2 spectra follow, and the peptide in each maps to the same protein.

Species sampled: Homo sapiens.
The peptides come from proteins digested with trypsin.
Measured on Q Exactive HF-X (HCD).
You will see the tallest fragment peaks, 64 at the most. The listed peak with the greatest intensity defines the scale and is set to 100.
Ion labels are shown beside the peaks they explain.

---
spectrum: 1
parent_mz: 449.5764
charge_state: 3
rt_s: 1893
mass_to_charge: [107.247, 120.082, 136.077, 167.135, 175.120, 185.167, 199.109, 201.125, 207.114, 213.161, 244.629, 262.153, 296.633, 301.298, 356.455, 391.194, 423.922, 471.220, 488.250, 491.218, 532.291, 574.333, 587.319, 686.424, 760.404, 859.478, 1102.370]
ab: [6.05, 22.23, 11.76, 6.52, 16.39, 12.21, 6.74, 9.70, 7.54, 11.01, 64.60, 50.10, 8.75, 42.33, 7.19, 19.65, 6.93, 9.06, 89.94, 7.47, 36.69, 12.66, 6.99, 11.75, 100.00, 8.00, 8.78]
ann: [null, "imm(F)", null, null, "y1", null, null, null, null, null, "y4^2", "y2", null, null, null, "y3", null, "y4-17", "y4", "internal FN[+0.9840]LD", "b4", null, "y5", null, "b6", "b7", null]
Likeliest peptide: RLFN[+0.9840]LDVPESR (0.98)

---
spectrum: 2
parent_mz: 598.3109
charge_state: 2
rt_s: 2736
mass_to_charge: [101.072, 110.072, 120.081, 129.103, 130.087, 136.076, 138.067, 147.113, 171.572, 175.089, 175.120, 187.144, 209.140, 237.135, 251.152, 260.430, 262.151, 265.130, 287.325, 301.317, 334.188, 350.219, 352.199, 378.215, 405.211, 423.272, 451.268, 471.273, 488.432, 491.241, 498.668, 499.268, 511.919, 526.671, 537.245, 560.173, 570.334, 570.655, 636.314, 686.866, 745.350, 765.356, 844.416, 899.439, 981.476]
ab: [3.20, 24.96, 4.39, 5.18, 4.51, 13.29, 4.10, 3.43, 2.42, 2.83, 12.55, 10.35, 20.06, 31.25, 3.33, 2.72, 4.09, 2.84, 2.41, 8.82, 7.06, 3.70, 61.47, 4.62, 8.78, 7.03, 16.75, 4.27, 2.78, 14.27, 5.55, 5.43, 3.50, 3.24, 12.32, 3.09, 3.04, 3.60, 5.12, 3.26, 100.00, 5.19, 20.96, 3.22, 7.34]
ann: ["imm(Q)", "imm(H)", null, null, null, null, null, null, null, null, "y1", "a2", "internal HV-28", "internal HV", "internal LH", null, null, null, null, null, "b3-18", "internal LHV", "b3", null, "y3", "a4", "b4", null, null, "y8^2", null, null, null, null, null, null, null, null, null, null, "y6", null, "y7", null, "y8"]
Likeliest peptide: TLHVPQDTER (0.99)

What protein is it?
Cartilage intermediate layer protein 1 (CILP, O75339).

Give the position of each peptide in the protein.
TLHVPQDTER (527-536), RLFNLDVPESR (740-750).

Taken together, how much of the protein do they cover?
21 of 1184 residues (2%).